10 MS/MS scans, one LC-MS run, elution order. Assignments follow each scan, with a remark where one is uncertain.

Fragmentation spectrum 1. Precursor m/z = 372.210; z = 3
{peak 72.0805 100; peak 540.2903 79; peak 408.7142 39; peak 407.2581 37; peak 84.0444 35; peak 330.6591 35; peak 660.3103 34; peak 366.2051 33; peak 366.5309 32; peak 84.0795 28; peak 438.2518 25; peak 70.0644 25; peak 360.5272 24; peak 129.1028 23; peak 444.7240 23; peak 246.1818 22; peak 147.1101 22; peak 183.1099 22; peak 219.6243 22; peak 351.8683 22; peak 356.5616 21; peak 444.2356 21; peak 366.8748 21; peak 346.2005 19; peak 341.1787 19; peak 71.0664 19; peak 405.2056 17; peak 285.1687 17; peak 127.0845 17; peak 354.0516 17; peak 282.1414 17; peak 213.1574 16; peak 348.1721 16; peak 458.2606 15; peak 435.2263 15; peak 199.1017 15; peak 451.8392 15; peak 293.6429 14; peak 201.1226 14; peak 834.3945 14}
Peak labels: no assignments
Peptide: no reliable match

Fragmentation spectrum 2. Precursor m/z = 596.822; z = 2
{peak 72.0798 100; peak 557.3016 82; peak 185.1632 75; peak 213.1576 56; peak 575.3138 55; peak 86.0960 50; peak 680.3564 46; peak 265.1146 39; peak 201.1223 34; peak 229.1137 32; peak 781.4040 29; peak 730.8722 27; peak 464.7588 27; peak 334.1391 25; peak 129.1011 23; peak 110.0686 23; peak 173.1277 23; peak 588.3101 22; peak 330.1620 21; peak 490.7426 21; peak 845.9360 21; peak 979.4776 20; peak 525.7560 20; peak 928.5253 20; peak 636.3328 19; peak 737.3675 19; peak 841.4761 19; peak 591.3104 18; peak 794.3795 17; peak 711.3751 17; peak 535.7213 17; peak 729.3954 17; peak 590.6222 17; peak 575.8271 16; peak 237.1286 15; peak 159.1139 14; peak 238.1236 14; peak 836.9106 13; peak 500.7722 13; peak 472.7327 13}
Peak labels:
- y_5, 557.3016
- y_7, 841.4761
- y_8, 928.5253
- y_8^2+, 464.7588
- b_2, 265.1146
- b_5, 636.3328
- y_6-17, 711.3751
- b_3-18, 334.1391
- parent-17^2+, 588.3101
- imm(L/I), 86.0960
Peptide: YTSIK(carb)PLGDR
How sure: 25%

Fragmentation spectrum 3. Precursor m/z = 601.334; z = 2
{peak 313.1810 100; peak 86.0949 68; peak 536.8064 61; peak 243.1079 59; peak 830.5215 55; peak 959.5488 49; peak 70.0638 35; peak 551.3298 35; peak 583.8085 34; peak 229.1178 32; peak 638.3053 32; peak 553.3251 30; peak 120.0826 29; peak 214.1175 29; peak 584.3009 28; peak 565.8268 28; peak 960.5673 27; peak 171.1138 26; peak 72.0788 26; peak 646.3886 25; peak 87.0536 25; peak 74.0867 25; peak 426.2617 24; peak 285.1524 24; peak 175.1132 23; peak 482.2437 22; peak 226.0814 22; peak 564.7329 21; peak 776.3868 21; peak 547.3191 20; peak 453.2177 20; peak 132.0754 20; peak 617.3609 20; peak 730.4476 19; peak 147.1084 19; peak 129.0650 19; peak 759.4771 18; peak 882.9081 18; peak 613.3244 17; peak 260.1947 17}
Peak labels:
- y_5, 617.3609
- y_6, 730.4476
- y_10^2+, 536.8064
- b_2, 129.0650
- b_7, 584.3009
- b_6-18, 453.2177
- imm(P), 70.0638
- imm(L/I), 86.0949
Peptide: AGPSASLSELIR picked at isotope +1
How sure: 30%

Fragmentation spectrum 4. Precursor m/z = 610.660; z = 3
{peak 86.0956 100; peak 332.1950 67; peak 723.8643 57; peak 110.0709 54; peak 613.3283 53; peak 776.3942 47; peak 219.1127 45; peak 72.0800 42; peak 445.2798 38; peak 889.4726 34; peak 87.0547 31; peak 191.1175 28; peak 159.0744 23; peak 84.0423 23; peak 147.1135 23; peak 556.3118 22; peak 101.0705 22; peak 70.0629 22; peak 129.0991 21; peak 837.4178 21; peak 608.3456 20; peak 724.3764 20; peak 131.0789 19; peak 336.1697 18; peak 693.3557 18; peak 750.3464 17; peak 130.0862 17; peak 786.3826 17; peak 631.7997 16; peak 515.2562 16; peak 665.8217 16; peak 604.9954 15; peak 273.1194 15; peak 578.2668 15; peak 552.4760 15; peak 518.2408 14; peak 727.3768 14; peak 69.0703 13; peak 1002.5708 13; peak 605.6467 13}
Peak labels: no assignments
Peptide: not identified

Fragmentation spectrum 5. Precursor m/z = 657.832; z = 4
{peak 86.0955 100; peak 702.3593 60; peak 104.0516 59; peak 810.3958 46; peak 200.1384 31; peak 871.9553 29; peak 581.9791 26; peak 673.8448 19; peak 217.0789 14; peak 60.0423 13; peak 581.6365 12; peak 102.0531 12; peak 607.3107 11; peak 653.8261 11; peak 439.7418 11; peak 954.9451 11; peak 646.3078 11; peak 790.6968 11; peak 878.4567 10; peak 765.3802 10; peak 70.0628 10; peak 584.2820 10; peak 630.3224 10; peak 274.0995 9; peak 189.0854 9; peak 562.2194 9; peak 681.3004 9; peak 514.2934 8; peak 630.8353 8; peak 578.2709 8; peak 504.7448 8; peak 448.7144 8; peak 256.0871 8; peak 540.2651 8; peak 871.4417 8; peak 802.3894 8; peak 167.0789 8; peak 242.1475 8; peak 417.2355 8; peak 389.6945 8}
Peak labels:
- y_11^2+, 630.3224
- y_12^2+, 673.8448
- y_13^2+, 702.3593
- y_15^2+, 810.3958
- y_16^3+, 584.2820
- y_18^2+, 954.9451
- b_2, 242.1475
- b_5, 607.3107
- b_8, 878.4567
- b_8^2+, 439.7418
- y_3-17^2+, 200.1384
- b_10-17^2+, 540.2651
- internal SE-28, 189.0854
- internal SE, 217.0789
- internal SEG, 274.0995
- imm(L/I), 86.0955
- imm(E), 102.0531
- imm(M), 104.0516
Peptide: LQHDLISAMSEGSEANSE(me)VAELKR
How sure: 10%
Alternative assignments: LQHDLISAMSEGSE(me)ANSEVAELKR 10%; LQHDLISAMSEGSEANSEVAE(me)LKR 10%
Positional isomers that this scan does not fully resolve.

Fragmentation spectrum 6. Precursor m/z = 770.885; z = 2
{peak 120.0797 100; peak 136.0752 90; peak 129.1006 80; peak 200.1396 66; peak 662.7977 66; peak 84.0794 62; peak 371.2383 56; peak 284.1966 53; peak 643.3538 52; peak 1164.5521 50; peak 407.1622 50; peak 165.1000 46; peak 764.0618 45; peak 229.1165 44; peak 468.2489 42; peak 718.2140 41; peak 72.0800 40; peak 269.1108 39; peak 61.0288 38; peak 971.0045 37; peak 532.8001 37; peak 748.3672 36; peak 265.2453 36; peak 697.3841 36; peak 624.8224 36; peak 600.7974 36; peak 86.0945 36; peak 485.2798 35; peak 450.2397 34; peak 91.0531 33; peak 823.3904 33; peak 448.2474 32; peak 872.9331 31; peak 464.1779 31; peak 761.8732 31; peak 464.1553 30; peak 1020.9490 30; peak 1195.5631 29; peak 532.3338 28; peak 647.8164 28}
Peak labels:
- y_3, 371.2383
- y_4, 485.2798
- y_11, 1164.5521
- b_2, 229.1165
- y_4-17, 468.2489
- y_12-17^2+, 647.8164
- parent-17^2+, 761.8732
- imm(V), 72.0800
- imm(L/I), 86.0945
- imm(F), 120.0797
Peptide: DLFGSDSFSVNPVR picked at isotope +1
How sure: 50%

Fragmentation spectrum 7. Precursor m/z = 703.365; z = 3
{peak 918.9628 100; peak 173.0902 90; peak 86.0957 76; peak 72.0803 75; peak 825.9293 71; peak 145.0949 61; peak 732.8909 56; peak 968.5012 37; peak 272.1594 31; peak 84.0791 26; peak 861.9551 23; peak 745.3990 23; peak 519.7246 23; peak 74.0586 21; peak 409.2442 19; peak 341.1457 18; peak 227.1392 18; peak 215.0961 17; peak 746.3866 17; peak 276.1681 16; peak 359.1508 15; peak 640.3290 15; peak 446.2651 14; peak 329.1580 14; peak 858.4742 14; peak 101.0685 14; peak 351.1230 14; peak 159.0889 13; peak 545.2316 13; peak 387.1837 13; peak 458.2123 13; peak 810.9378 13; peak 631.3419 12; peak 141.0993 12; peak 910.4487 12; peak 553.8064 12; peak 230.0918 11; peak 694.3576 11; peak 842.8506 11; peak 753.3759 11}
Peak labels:
- y_2, 276.1681
- y_4, 446.2651
- y_6, 631.3419
- y_7, 745.3990
- y_8, 858.4742
- y_14^2+, 732.8909
- y_15^2+, 825.9293
- y_17^2+, 918.9628
- y_18^2+, 968.5012
- b_2, 173.0902
- b_3, 272.1594
- b_4, 387.1837
- y_17-17^2+, 910.4487
- a_1, 74.0586
- a_2, 145.0949
- imm(V), 72.0803
- imm(L/I), 86.0957
- imm(W), 159.0889
Peptide: TAVDAWGTVDVLINNAGITR and a sodium ion in place of a proton (+21.982 Da), position not fixed by the fragments
How sure: 90%

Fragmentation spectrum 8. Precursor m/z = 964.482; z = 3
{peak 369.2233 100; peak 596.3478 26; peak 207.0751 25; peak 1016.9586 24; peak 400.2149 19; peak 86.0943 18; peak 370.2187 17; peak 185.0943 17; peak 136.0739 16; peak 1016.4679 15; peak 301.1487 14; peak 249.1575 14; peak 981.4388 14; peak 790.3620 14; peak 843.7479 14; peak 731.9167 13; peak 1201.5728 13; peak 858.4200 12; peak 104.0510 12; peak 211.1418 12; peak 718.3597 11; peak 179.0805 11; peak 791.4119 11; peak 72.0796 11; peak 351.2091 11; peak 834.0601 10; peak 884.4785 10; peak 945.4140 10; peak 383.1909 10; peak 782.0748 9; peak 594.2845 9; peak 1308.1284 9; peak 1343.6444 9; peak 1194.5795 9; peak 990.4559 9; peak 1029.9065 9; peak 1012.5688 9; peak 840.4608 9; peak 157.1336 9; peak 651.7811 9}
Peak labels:
- y_3, 369.2233
- y_6, 596.3478
- y_8, 840.4608
- y_10, 1012.5688
- a_2, 249.1575
- imm(V), 72.0796
- imm(L/I), 86.0943
- imm(M), 104.0510
- imm(Y), 136.0739
Peptide: YIPSNTFSYYDQVLDATAMLGAVPPR picked at isotope +2
How sure: 50%

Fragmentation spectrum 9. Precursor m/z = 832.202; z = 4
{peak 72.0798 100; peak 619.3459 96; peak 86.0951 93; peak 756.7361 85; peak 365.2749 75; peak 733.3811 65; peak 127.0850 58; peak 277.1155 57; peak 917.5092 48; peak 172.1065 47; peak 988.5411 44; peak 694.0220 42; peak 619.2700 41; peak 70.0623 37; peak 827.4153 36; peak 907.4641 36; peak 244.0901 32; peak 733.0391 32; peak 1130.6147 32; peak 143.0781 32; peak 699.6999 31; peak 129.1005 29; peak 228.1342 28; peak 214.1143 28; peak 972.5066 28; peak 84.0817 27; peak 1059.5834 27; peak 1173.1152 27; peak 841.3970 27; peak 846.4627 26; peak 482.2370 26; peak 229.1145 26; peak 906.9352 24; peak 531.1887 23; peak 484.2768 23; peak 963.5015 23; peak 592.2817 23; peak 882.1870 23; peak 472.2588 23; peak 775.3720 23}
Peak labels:
- y_5, 619.3459
- y_6, 733.3811
- y_7, 846.4627
- y_8, 917.5092
- y_9, 988.5411
- y_10, 1059.5834
- y_11, 1130.6147
- b_2, 277.1155
- b_5, 619.2700
- b_7, 775.3720
- b_17^2+, 963.5015
- b_18^3+, 699.6999
- y_1-18, 129.1005
- b_15-18^2+, 841.3970
- internal QV, 228.1342
- internal EN, 244.0901
- imm(P), 70.0623
- imm(V), 72.0798
- imm(K-17), 84.0817
- imm(L/I), 86.0951
Peptide: FEENVGVPDLKEDQVLIK(carb)VAAAALNPIDFK
How sure: 30%
Alternative assignments: FEENVGVPDLK(carb)EDQVLIKVAAAALNPIDFK 10%
Positional isomers that this scan does not fully resolve.

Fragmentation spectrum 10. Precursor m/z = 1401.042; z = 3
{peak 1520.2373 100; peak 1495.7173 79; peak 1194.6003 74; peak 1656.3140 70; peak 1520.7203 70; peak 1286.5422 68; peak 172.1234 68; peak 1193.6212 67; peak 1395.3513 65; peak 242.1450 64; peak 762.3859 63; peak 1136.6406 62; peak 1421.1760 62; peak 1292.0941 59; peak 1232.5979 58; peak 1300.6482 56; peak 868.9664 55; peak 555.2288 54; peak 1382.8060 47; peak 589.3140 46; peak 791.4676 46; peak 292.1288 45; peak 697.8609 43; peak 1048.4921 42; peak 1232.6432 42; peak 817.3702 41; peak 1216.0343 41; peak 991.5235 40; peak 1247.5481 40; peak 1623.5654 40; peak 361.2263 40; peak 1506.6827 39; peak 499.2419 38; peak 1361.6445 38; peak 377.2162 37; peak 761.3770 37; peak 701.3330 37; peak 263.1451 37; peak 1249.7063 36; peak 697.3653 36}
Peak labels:
- y_3, 361.2263
- y_11, 1193.6212
- y_13^2+, 697.3653
- y_16^2+, 868.9664
- y_28^2+, 1520.2373
- b_3, 292.1288
- b_7, 761.3770
- b_10, 1048.4921
- b_12, 1232.5979
- y_13^2+ M+1, 697.8609
- b_7 M+1, 762.3859
Peptide: YGAIQEVESAIAQLEGTTDENLMLTETVGPEHIAEVVSR picked at isotope +1
How sure: 25%
Alternative assignments: YGAIQEVESAIAQLEGTTDEN(deam)LMLTETVGPEHIAEVVSR 25%; YGAIQEVESAIAQ(deam)LEGTTDENLMLTETVGPEHIAEVVSR 10%
The extra dalton could be deamidation or an isotope peak.

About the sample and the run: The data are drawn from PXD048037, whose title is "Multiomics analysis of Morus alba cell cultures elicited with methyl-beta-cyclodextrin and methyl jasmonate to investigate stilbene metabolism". The origin of the sample is Morus alba. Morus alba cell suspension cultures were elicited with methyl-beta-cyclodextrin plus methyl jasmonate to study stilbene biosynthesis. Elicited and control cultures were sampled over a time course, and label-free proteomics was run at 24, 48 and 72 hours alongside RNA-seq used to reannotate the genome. Sample details: material: suspension culture cells; extract: total protein, phenol extraction, tryptic digest. The peptides come from proteins digested with trypsin. The mass spectrometer used was 6550 iFunnel Q-TOF LC/MS, with CID as the fragmentation method.